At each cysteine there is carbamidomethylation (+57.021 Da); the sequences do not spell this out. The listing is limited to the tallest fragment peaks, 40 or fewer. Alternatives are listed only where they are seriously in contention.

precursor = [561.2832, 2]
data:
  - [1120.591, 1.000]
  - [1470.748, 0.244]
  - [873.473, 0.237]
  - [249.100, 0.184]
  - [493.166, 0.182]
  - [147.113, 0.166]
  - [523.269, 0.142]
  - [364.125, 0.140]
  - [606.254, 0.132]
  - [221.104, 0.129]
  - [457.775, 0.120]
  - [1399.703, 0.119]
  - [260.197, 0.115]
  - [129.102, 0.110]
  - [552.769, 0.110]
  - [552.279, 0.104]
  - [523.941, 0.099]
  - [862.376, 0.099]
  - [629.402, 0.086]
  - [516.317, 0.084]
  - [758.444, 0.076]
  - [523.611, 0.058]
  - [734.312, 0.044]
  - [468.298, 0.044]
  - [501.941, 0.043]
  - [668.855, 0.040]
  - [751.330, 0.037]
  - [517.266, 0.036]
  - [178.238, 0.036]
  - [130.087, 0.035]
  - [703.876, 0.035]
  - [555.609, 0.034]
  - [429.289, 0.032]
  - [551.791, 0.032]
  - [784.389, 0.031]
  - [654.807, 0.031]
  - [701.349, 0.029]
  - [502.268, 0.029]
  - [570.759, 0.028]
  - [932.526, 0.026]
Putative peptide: (-17.03)-QHDEIQQLK
Conf.: 99%
Alternative assignments: none
Precursor error: +0.5 ppm | Intensity explained: 47% | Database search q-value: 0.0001 | Species: Trichoplusia ni | Observed mass: 1120.552 Da
Labelled peaks:
mz,ion
147.113,y1
260.197,y2
516.317,y4
629.402,y5
758.444,y6
873.473,y7
249.100,b2
364.125,b3
493.166,b4
606.254,b5
734.312,b6
862.376,b7
129.102,y1-H2O
130.087,y1-NH3
221.104,a2
552.279,p-H2O 2+
552.769,p-NH3 2+

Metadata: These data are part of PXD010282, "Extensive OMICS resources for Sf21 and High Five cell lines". Organisms in this study: Spodoptera frugiperda and Trichoplusia ni. Proteins were cut into peptides with trypsin. Note that fragments of known charge are reported as if singly charged.